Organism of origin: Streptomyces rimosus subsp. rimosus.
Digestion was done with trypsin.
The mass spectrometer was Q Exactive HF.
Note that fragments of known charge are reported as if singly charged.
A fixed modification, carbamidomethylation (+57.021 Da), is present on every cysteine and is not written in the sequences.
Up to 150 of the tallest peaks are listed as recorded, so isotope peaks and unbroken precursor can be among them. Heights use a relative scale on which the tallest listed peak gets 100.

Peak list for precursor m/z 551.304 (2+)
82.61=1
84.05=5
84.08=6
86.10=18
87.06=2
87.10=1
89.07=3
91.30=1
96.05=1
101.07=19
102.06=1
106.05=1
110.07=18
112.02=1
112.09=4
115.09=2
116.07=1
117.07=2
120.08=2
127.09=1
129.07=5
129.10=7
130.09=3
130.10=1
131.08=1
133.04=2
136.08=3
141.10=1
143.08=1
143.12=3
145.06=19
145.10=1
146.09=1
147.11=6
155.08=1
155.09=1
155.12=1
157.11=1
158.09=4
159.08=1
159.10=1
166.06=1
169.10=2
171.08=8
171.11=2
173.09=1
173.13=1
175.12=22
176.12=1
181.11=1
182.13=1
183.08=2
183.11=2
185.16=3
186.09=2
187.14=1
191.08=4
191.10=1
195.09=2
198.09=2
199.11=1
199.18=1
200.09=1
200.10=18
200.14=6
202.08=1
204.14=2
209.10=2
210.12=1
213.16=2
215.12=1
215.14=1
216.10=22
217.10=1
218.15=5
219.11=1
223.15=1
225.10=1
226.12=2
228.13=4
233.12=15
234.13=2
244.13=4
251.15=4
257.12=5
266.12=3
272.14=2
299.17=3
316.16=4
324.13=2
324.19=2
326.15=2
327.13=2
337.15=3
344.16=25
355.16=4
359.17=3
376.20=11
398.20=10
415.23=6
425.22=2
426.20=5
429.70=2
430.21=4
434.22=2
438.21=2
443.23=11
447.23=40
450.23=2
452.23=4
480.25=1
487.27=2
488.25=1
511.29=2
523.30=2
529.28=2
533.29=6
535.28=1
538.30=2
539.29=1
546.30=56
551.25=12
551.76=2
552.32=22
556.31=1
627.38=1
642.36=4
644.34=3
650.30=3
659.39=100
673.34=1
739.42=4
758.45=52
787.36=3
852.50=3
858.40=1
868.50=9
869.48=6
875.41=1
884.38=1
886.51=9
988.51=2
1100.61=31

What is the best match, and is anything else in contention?
SGAQVLVASNR
Confidence in the match: almost certain, 99%

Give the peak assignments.
659.39 y6
546.30 y5
758.45 y7
447.23 y4
344.16 b4
216.10 b3
175.12 y1
145.06 b2
101.07 Imm-Q
200.10 internal AQ
86.10 Imm-L/I
376.20 y3
443.23 b5
868.50 y8-18
886.51 y8
200.14 internal QV-28
869.48 y8-17
415.23 a5
257.12 internal GAQ
129.07 internal GA
426.20 b5-17
84.05 Imm-Q-17
316.16 a4
228.13 internal QV
112.09 Imm-R-17
158.09 y1-17
430.21 y4-17
642.36 y6-17
185.16 internal VL-28
359.17 y3-17
299.17 internal AQV
143.12 internal VA-28
425.22 b5-18
272.14 y2-17
326.15 b4-18
213.16 internal VL
327.13 b4-17
529.28 y5-17
538.30 b6-18
198.09 b3-18
171.11 internal VA
117.07 a2
87.06 Imm-N
202.08 internal SN
556.31 b6
539.29 b6-17
217.10 b3 13C
157.11 y1-18
176.12 y1 13C
159.08 internal AS
87.10 Imm-L/I 13C
159.10 y1-17 13C
131.08 internal AS-28

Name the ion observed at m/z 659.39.
m/z 659.39 is due to y6, that is, the last 6 residues (LVASNR), charge 1+.